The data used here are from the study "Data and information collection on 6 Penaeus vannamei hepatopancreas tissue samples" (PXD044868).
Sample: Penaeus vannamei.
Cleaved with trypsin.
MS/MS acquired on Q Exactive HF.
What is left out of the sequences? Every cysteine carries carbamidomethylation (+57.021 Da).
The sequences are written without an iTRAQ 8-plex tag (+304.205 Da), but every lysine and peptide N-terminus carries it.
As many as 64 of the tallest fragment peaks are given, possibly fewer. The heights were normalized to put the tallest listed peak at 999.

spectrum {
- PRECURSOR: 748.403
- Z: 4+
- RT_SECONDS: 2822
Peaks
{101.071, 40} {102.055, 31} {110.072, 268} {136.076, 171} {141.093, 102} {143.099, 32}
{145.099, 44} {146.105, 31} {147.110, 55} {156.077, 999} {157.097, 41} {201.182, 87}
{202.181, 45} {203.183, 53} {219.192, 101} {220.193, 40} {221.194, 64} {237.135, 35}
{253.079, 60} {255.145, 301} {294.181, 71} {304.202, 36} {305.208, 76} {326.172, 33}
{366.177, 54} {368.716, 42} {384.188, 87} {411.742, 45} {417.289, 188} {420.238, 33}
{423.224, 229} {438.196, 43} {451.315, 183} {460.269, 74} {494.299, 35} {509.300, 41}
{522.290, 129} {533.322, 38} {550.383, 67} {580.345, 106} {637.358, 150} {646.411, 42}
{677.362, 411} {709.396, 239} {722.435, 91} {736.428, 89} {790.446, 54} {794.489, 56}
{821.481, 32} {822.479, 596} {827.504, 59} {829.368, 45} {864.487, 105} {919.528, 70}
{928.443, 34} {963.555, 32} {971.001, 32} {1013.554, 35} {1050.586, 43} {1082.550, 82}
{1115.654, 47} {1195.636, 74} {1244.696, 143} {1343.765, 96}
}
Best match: GFAGVQVSPPNEYVEVYQGDVK (99%)
Modified residues: only the fixed ones; Calculated monoisotopic mass: 2989.5647 Da; Bond coverage: 12 of 21; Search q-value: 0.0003; Neutral mass: 2989.583 Da; Residues the ladder does not order: G1-F2, N11-V16, Y17-Q18, G19-D20
Explained peaks:
ion	m/z
imm Q	101.071
imm E	102.055
imm Y	136.076
y(1)	451.315
b(2)	509.300
y(2)	550.383
b(3)	580.345
b(4)	637.358
y(4)	722.435
b(5)	736.428
b(6)	864.487
b(7)	963.555
y(14)++	971.001
y(6)	1013.554
b(8)	1050.586
b(10)	1244.696